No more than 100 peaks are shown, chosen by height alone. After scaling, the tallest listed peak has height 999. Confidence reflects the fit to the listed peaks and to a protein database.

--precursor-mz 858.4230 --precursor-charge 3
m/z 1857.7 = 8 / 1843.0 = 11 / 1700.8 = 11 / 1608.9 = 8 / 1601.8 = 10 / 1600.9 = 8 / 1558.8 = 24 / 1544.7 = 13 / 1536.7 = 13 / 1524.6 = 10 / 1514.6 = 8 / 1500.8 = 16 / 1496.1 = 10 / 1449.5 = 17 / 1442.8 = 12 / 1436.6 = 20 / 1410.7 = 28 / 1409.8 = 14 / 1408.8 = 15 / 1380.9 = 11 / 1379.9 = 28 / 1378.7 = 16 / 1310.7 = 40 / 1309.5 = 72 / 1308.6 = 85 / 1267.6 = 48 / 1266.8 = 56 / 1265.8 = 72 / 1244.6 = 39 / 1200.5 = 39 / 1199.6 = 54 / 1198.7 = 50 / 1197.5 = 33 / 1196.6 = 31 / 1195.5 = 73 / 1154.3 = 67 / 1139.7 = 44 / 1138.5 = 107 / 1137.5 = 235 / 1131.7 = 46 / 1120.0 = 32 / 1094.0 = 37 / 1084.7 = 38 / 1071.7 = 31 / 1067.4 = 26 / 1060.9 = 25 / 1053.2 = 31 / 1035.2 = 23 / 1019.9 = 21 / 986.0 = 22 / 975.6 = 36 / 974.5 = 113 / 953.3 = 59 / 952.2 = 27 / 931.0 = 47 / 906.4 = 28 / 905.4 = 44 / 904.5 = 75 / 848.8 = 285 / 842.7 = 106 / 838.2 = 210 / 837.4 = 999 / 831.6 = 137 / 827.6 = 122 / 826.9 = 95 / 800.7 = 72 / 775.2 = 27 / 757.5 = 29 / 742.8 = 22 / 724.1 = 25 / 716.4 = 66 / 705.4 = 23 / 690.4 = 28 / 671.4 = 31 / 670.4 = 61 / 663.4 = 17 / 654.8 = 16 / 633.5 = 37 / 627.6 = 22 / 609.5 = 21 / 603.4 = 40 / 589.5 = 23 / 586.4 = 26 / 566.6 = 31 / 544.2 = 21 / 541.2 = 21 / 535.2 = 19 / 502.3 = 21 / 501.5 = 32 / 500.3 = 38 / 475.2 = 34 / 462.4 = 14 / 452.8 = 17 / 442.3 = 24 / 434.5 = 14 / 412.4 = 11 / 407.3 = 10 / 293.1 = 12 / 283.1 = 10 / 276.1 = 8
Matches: {"[Delta:H(2)C(2)]-SRAEAESM[Oxidation]YQIKYEELQSLAGK": 0.75}
Measured neutral mass: 2572.247 Da
Marked peaks: 475.2 -> y5 | 541.2 -> b5 | 586.4 -> y6-17 | 603.4 -> y6 | 633.5 -> y11(2+) | 670.4 -> b6 | 671.4 -> b6+i | 716.4 -> y7 | 757.5 -> b7 | 826.9 -> y14-17(2+) or y14-18(2+) | 904.5 -> b8 | 905.4 -> b8+i | 974.5 -> y9 | 975.6 -> y9+i | 986.0 -> b16(2+) | 1067.4 -> b9 | 1137.5 -> y10 | 1138.5 -> y10+i | 1195.5 -> b10 | 1196.6 -> b10+i | 1265.8 -> y11 | 1266.8 -> y11+i | 1308.6 -> b11 | 1309.5 -> b11+i | 1436.6 -> b12

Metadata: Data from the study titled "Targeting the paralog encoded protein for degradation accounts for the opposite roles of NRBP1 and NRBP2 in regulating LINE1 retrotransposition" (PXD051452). Taxon: Homo sapiens. The sample: strain: MCF-7; material: cells; extract: immunoprecipitate, in-gel trypsin digest. Digest: trypsin. Fragment m/z values are accurate only to about 0.5.